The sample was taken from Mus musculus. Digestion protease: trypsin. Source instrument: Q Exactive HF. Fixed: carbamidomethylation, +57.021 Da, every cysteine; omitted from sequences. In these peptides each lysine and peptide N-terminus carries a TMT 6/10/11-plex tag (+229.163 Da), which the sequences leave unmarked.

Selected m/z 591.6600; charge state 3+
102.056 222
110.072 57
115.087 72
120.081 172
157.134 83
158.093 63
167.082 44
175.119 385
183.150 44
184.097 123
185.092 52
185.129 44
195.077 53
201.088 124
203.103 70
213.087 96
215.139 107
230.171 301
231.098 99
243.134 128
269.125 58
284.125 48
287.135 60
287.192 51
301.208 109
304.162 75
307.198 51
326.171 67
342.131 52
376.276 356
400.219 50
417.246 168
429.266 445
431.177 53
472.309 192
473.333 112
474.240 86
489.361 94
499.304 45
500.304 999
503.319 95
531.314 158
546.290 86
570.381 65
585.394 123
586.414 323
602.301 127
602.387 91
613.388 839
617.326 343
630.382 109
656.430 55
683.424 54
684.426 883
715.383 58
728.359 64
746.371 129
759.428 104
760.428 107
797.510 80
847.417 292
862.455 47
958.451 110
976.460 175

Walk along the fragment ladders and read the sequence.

The 3+ precursor at m/z 591.6600 corresponds to a neutral mass of 1771.958 Da.

With water plus a proton (19.018) as the starting point, the y ladder from the C-terminus reads:
y1 175.119: +156.101 = R
y2 304.162: +129.043 = E
y3 417.246: +113.084 = L/I
y4 546.290: +129.044 = E
y5 617.326: +71.036 = A
y6 746.371: +129.045 = E
y7 847.417: +101.046 = T
y8 976.460: +129.043 = E
Interval from the last y ion to the full peptide (MH+): 796.51 = residues not identified by this step

We read the b series from the N-terminus, starting from a proton (1.007):
b1 301.208: +300.201 = A with the terminal +229.16
b2 429.266: +128.058 = Q
b3 500.304: +71.038 = A
b4 613.388: +113.084 = L/I
b5 684.426: +71.038 = A
b6 797.510: +113.084 = L/I

The matched peptide is AQALAIETEAELER, calculated mass 1771.952 Da. These steps cannot tell L from I.

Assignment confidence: 0.99
Peak labels:
ion	m/z
Imm-E	102.06
AL-CO internal	157.13
y1-NH3	158.09
y1	175.12
AL internal	185.13
EA internal	201.09
ET-CO internal	203.10
ET-H2O internal	213.09
IE-CO internal	215.14
cleaved tag	230.17
ET internal	231.10
IE internal	243.13
y2-NH3	287.14
b1	301.21
y2	304.16
y3-NH3	400.22
y3	417.25
b2	429.27
ETEA internal	431.18
a3	472.31
b3	500.30
y4	546.29
a4	585.39
b4	613.39
y5	617.33
a5	656.43
b5	684.43
y6-H2O	728.36
y6	746.37
b6	797.51
y7	847.42
y8-H2O	958.45
y8	976.46